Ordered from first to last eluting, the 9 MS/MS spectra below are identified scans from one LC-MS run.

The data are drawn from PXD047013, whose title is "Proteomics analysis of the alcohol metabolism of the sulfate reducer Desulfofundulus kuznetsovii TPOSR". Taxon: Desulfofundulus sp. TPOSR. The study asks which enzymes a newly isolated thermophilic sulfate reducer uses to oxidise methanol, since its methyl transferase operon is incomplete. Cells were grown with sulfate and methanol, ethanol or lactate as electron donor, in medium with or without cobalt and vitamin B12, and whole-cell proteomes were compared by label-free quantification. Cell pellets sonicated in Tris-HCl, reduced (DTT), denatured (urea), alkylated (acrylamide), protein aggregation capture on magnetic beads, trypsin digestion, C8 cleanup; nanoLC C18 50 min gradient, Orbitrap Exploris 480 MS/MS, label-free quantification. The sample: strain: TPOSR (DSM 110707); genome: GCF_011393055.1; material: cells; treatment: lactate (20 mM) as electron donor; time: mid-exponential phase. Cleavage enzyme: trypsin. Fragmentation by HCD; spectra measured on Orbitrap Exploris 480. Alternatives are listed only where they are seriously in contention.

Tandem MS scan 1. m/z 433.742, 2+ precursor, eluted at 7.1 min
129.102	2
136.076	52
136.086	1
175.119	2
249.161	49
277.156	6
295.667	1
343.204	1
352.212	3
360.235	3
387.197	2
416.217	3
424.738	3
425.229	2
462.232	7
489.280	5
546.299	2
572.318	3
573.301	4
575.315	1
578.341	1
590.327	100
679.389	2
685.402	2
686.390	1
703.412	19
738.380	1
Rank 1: YITERGK
Confidence: 99%
Bond coverage: 4 of 6
Residues the ladder does not order: R5-K7
Fragment ions: y1-18 129.102; immonium Y 136.076; a2 249.161; b2 277.156; y5^2+ 295.667; y6^2+ 352.212; y3 360.235; int(TER) 387.197; precursor-18^2+ 424.738; precursor-17^2+ 425.229; y4 489.280; y5-18 572.318; y5-17 573.301; y5 590.327; y6-18 685.402; y6-17 686.390; y6 703.412

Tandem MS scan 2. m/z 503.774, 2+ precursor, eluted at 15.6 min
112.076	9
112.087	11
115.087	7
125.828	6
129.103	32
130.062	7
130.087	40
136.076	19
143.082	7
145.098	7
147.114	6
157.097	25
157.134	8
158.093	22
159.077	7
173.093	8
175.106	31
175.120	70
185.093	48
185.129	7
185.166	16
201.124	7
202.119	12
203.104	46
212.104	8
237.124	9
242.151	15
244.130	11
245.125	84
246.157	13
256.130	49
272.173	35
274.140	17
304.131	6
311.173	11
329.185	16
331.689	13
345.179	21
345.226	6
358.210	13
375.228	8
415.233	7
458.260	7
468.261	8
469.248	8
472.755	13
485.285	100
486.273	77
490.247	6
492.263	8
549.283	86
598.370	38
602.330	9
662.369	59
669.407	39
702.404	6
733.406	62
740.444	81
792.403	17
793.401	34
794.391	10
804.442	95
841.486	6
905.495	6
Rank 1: TTAALGM[Oxidation]GLR
Confidence: 99%
Bond coverage: 8 of 9
Residues the ladder does not order: G8-L9
Fragment ions: immonium R-17 112.087; int(AA-28) 115.087; int(AA) 143.082; int(TA-28) 145.098; int(AL-28) 157.134; y1-17 158.093; int(TA) 173.093; a2 175.106; y1 175.120; b2-18 185.093; int(AL) 185.129; b2 203.104; int(ALG) 242.151; int(TAA) 244.130; b3-18 256.130; b3 274.140; y6^2+ 331.689; b4 345.179; y3 345.226; b5 458.260; y5-64 485.285; y4 492.263; y5 549.283; y6-64 598.370; y6 662.369; y7-64 669.407; y7 733.406; y8-64 740.444; y8 804.442; y9 905.495

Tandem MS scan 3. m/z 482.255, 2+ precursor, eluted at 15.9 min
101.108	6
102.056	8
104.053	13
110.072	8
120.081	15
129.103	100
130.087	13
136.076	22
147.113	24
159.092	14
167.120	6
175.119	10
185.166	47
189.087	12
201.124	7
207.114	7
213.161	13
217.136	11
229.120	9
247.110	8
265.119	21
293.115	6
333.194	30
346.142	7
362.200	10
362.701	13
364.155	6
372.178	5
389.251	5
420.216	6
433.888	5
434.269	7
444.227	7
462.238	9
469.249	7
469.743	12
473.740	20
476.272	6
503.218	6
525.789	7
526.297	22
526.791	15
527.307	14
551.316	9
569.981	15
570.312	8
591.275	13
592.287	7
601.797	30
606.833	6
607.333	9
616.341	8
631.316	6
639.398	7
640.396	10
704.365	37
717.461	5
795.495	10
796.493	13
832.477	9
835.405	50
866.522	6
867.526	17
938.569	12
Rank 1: KMIEEWK
Confidence: 99%
Bond coverage: 6 of 6
Residues the ladder does not order: none
Fragment ions: a1 101.108; immonium E 102.056; immonium M 104.053; y1-18 129.103; y1-17 130.087; y1 147.113; immonium W 159.092; y2 333.194; int(IEE) 372.178; y3-18 444.227; y3 462.238; precursor-17^2+ 473.740; int(MIEE) 503.218; y4 591.275; b5 631.316; y5 704.365; y6 835.405

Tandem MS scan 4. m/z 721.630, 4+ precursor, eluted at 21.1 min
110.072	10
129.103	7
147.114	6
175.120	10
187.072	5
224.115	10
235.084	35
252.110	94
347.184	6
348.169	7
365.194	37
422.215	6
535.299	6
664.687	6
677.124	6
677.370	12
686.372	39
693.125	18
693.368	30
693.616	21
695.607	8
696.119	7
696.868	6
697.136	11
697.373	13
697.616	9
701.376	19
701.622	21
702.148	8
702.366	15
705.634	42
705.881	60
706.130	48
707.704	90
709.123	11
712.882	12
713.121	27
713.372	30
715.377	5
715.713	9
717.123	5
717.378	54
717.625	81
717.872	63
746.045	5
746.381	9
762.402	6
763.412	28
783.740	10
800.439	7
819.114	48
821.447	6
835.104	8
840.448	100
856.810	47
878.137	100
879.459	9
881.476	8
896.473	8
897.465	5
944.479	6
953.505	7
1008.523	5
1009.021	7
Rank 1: NHLGLIDERAGKGPIYM[Oxidation]RTEEAIQR
Confidence: 90%
Bond coverage: 8 of 24
Residues the ladder does not order: N1-H2, R9-Q24
Fragment ions: immonium H 110.072; y1 175.120; a2 224.115; b2-17 235.084; b2 252.110; b3-18 347.184; b3-17 348.169; b3 365.194; b4 422.215; b5 535.299; y17^3+ 664.687; precursor-64^4+ 705.634; precursor-64^4+ 13C 705.881; precursor-64^4+ 13C2 706.130; y18^3+ 707.704; precursor-18^4+ 717.123; precursor-17^4+ 717.378; precursor-17^4+ 13C 717.625; precursor-17^4+ 13C2 717.872; y19^3+ 746.045; b7-17 746.381; b7 763.412; y20^3+ 783.740; y22^3+ 840.448; y23^3+ 878.137

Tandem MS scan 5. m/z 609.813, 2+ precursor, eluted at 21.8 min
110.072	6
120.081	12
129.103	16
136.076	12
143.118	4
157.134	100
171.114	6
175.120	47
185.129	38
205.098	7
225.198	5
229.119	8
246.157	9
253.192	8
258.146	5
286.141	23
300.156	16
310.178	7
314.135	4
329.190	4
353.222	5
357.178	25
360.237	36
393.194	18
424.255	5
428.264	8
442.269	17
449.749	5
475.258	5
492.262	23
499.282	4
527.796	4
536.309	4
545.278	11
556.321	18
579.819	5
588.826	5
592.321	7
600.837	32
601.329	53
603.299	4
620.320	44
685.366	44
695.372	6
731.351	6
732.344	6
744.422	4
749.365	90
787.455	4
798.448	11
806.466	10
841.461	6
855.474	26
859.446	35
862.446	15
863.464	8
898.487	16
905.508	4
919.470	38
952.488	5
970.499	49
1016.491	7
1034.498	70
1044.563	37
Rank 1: ALDGLEQVM[Oxidation]AR
Confidence: 99%
Bond coverage: 9 of 10
Residues the ladder does not order: A1-L2
Fragment ions: int(GL-28) 143.118; a2 157.134; int(GL) 171.114; y1 175.120; b2 185.129; int(LD) 229.119; y2 246.157; int(LDG) 286.141; b3 300.156; b4 357.178; y3 393.194; y4-64 428.264; y4 492.262; y5-64 556.321; y5-17 603.299; y5 620.320; y6-64 685.366; y6-18 731.351; y6-17 732.344; y6 749.365; y7-64 798.448; y8-64 855.474; y7 862.446; y8 919.470; y9-64 970.499; y9-18 1016.491; y9 1034.498

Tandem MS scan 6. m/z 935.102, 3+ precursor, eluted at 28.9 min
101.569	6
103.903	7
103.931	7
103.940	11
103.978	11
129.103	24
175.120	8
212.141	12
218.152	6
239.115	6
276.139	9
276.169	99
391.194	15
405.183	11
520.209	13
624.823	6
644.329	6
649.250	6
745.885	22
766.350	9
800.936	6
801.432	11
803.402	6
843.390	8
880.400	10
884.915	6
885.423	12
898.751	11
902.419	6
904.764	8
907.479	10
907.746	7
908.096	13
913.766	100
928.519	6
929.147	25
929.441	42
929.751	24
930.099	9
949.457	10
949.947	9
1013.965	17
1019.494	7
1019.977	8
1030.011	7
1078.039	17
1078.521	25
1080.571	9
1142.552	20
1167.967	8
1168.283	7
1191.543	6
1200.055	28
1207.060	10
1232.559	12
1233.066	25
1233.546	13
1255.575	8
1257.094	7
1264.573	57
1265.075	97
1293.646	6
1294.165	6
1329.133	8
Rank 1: M[Oxidation]KDEEKEEYDLERLVNPYDDTR
Confidence: 98%
Bond coverage: 14 of 21
Residues the ladder does not order: M1-K2, D3-E4, L11-E12, R13-V15, P17-D19
Fragment ions: y1 175.120; b2-64 212.141; b2 276.139; y2 276.169; y3 391.194; b4 520.209; y10^2+ 624.823; b5 649.250; y12^2+ 745.885; y6 766.350; y13^2+ 803.402; y20^3+ 843.390; y7 880.400; y14^2+ 884.915; y14^2+ 13C 885.423; precursor-64^3+ 913.766; precursor-17^3+ 929.441; y15^2+ 949.457; y16^2+ 1013.965; b16^2+ 1019.494; y17^2+ 1078.039; y18^2+ 1142.552; b19^2+ 1207.060; b20-18^2+ 1255.575; b20^2+ 1264.573; b20^2+ 13C 1265.075

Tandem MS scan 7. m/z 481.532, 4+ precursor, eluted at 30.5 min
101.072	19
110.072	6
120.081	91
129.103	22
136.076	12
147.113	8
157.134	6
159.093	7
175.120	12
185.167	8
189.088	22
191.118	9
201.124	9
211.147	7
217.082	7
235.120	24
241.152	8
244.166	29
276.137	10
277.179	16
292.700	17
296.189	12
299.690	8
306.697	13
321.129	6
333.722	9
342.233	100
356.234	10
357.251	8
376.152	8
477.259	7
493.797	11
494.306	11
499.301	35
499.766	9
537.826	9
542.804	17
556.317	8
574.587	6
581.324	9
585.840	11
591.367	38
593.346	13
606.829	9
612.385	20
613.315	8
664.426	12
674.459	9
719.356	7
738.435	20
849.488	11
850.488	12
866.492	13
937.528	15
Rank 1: RVKDLVGAFAQFPHLPK
Confidence: 99%
Bond coverage: 12 of 16
Residues the ladder does not order: R1-D4, G7-A8
Fragment ions: immonium Q 101.072; immonium H 110.072; immonium F 120.081; y1-18 129.103; y1 147.113; int(LP) 211.147; int(PH) 235.120; b4-18^2+ 241.152; y2 244.166; int(QF) 276.137; y5^2+ 296.189; b5^2+ 306.697; b6^2+ 356.234; y3 357.251; b9^2+ 493.797; y4 494.306; b4 499.301; y9^2+ 542.804; y5 591.367; b11^2+ 593.346; y11^2+ 606.829; b5 612.385; y6 738.435; y7 866.492; y8 937.528

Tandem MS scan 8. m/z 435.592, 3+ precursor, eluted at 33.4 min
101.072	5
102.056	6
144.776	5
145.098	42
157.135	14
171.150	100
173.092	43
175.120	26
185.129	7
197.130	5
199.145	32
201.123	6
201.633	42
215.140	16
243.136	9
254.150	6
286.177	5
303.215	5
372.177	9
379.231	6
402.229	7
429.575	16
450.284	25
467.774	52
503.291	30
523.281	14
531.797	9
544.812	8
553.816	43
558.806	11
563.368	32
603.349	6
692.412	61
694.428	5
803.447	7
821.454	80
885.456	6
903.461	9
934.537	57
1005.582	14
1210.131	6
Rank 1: VVTALEEIFKR
Confidence: 99%
Bond coverage: 10 of 10
Residues the ladder does not order: none
Fragment ions: immonium E 102.056; int(TA-28) 145.098; int(AL-28) 157.135; a2 171.150; int(TA) 173.092; y1 175.120; int(AL) 185.129; b2 199.145; int(VT) 201.123; int(LE-28) 215.140; int(LE) 243.136; int(TAL) 286.177; y2 303.215; int(LEE) 372.177; y6-18^2+ 402.229; y3 450.284; y7^2+ 467.774; y8^2+ 503.291; y9-18^2+ 544.812; y9^2+ 553.816; y4 563.368; y10^2+ 603.349; y5 692.412; y6-18 803.447; y6 821.454; y7 934.537; y8 1005.582

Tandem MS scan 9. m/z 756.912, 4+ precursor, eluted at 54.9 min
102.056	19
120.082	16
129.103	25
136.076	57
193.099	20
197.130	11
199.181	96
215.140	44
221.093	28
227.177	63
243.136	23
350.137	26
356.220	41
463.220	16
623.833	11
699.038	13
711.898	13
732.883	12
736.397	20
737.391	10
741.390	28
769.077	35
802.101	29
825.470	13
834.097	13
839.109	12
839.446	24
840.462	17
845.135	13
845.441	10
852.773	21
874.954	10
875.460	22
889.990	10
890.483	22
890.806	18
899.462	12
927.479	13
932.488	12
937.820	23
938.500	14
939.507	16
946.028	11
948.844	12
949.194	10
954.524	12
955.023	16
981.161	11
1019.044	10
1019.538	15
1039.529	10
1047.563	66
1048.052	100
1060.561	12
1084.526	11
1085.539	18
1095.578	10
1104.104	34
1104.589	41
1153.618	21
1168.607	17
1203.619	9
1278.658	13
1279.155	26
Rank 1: LLELGYELGEEELNKAFQQFKVLADK
Confidence: 90%
Bond coverage: 11 of 25
Residues the ladder does not order: G5-Y6, L13-N14, K15-K26
Fragment ions: immonium E 102.056; immonium F 120.082; y1-18 129.103; immonium Y 136.076; a2 199.181; b2 227.177; int(GYE) 350.137; b3 356.220; int(ELGY) 463.220; y12^2+ 711.898; y19^3+ 736.397; y14^2+ 825.470; y22^3+ 852.773; y15^2+ 889.990; y23^3+ 890.483; y16^2+ 954.524; y16^2+ 13C 955.023; y17^2+ 1019.044; y17^2+ 13C 1019.538; y18^2+ 1047.563; y19-17^2+ 1095.578; y19^2+ 1104.104; y20^2+ 1168.607; y22^2+ 1278.658; y22^2+ 13C 1279.155